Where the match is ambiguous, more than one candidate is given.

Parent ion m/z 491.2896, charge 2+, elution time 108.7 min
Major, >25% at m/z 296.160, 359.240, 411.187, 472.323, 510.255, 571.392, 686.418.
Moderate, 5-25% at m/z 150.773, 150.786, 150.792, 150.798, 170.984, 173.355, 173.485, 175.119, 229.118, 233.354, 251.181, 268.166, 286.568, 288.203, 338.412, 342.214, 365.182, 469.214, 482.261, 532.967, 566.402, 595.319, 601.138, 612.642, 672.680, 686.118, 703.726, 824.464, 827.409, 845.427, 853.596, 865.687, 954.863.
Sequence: (-17.03)-QALDVLALR [99%]
Modifications: cyclisation to pyroglutamate on the N-terminus
Calculated mass: 980.5655 Da
Backbone bonds with an ion: 6 of 8
Measured neutral mass: 980.565 Da
Stretches of unproven order: Q1-L3
Marked peaks:
175.12,y1
229.12,int(LD)
268.17,a3
288.20,y2
296.16,b3
342.21,y3-NH3
359.24,y3
411.19,b4
472.32,y4
482.26,a5
510.26,b5
571.39,y5
686.42,y6

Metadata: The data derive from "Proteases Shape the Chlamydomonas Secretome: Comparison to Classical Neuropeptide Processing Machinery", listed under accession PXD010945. Material from Chlamydomonas reinhardtii was analysed. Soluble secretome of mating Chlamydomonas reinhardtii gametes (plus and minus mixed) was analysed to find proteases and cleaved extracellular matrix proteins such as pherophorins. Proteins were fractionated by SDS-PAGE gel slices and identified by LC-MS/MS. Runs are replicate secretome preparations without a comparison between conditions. Conditions of this sample: material: soluble secretome of mating gametes; extract: SDS-PAGE gel slice, tryptic digest. Digestion: trypsin. The experiment used Orbitrap Fusion as its mass spectrometer.